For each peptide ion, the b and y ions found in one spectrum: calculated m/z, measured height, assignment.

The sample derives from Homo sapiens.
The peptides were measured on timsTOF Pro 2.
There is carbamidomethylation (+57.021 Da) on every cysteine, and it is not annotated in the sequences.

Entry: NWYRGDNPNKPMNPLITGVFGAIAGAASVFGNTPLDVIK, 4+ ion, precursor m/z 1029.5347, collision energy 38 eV
260.197 42 y2
359.265 68 y3
474.292 39 y4
645.359 63 y12++
684.429 21 y6
780.425 21 y16++
785.477 67 y7
899.428 40 b15++
899.520 74 y8
956.541 18 y9
1103.609 65 y10
1158.073 72 b20++
1202.678 18 y11
1222.102 18 b22++
1289.710 49 y12
1314.163 39 b24++
1342.674 100 b25++
1360.747 40 y13
1413.711 61 b27++
1435.778 47 y29++
1488.806 19 y15
1506.761 18 b29++

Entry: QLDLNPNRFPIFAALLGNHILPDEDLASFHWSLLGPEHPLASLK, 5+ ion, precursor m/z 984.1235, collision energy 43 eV
260.197 34 y2
347.229 24 y3
357.177 47 b3
383.235 66 y7++
418.266 65 y4
470.261 10 b4
496.282 57 y9++
549.788 11 b9++
584.304 27 b5
598.315 61 b10++
628.403 72 y6
654.857 82 b11++
681.393 57 y13++
728.391 51 b12++
765.462 36 y7
799.428 30 b14++
941.023 22 b17++
951.501 100 b8
960.012 12 y17++
991.557 52 y9
995.531 45 y18++
1048.579 26 y10
1052.073 24 y19++
1066.574 10 b19++
1123.116 31 b20++
1174.108 10 y21++
1195.622 32 b10
1231.621 51 y22++
1274.747 26 y12
1280.148 51 y23++
1285.698 49 b23++
1308.706 22 b11
1336.690 26 y24++
1393.232 50 y25++
1407.732 11 b25++
1461.761 10 y26++
1499.793 66 b27++
1526.811 10 b13
1547.858 27 y14
1616.843 16 b29++
1684.917 10 y15

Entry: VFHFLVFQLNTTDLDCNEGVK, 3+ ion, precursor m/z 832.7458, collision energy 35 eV
303.203 85 y3
384.203 87 b3
432.245 62 y4
467.719 76 y8++
509.779 65 b8++
525.232 73 y9++
531.271 66 b4
546.288 86 y5
566.321 68 b9++
575.756 80 y10++
623.343 75 b10++
626.280 55 y11++
644.355 39 b5
673.866 56 b11++
683.301 61 y12++
706.319 65 y6
724.390 30 b12++
739.843 55 y13++
743.424 35 b6
821.346 75 y7
890.492 65 b7
934.430 14 y8
1018.551 100 b8
1049.457 28 y9
1097.517 68 b18++
1126.028 37 b19++
1131.635 30 b9
1150.505 61 y10
1175.562 51 b20++
1245.678 32 b10
1251.552 34 y11
1346.726 58 b11
1365.595 62 y12
1562.800 52 b13

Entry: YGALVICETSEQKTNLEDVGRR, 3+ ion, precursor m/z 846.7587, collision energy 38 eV
221.092 41 b2
292.129 32 b3
405.213 100 b4
487.310 22 y4
504.282 54 b5
594.328 29 y10++
602.337 10 y5
617.366 47 b6
766.395 24 y13++
816.919 23 y14++
847.906 48 b15++
881.440 49 y15++
961.455 68 y16++
1017.997 41 y17++
1067.531 53 y18++
1188.103 50 y21++

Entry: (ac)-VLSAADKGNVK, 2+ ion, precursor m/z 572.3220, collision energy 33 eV
246.181 76 y2
417.246 77 y4
484.277 35 b5
545.341 58 y5
660.367 64 y6
731.405 10 y7
784.420 53 b8
802.442 33 y8
889.474 100 y9
1002.558 24 y10